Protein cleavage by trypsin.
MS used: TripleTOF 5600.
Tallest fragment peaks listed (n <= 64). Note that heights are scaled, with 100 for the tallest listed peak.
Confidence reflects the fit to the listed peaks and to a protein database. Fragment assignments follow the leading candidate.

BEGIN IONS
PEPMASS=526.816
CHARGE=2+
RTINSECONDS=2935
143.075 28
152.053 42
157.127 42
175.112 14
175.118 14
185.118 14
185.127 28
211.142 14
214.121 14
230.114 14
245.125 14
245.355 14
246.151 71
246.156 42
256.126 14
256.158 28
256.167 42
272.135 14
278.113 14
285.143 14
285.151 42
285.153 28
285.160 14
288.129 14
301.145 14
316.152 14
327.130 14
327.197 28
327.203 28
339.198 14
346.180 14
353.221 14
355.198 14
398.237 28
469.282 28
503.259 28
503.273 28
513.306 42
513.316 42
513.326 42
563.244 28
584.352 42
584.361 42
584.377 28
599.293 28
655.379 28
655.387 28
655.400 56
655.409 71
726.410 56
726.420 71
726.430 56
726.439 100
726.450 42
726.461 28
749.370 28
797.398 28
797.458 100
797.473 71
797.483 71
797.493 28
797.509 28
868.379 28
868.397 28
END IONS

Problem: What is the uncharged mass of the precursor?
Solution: Evaluating 2 × (m/z − 1.00728) gives 1051.617 Da.

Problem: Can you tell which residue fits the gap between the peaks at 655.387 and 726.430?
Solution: Difference 71.043, in line with alanine (A) (residue mass 71.037).

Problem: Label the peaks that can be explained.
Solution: 175.118 is y1, 214.121 is int. AAA, 246.156 is y2, 256.167 is b3, 327.203 is b4, 355.198 is y8-NH3(2+), 398.237 is b5, 469.282 is b6, 513.316 is y5, 584.352 is y6, 655.387 is y7, 726.430 is y8, 797.458 is y9

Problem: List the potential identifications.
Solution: AAIAAAAPAVAR
Confidence in the match: 0.99